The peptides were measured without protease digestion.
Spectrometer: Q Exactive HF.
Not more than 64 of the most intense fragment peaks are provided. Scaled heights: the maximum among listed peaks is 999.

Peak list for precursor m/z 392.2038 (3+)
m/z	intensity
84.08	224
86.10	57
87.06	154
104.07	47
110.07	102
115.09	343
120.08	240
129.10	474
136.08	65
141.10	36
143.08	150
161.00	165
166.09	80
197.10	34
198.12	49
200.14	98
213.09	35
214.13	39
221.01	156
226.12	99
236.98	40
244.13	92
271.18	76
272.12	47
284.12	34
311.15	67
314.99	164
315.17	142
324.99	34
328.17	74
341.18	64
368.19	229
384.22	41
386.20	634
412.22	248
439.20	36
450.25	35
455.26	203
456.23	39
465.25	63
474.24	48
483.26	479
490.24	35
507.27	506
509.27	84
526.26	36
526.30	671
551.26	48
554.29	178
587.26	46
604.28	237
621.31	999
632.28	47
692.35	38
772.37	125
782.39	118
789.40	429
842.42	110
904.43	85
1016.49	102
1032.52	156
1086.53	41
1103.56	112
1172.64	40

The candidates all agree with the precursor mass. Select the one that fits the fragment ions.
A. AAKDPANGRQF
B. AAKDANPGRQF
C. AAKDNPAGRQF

A
b and y ion matches: 14 for A, 10 for B and 10 for C.

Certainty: 99%
Peak annotations: y1 +F at 166.09; y3 +RQ at 450.25; y4 +G at 507.27; y5 +N at 621.31; y6 +A at 692.35; y7 +P at 789.40; y8 +D at 904.43; y9 +K at 1032.52; y10 +A at 1103.56; b2 +AA at 143.08; b3 +K at 271.18; b4 +D at 386.20; b5 +P at 483.26; b6 +A at 554.29; y4-NH3 at 490.24; y5-NH3 at 604.28; y7-NH3 at 772.37; y10-NH3 at 1086.53; b4-H2O at 368.19; b5-H2O at 465.25; a2 at 115.09; a5 at 455.26; a6 at 526.30; int AK at 200.14; int DP at 213.09; int GR at 214.13; int KD at 244.13; int DPA at 284.12; int AKD at 315.17; int NGR at 328.17; int KDP at 341.18; int AKDP at 412.22; int NGRQ at 456.23; imm(K-NH3) at 84.08; imm(N) at 87.06; imm(F) at 120.08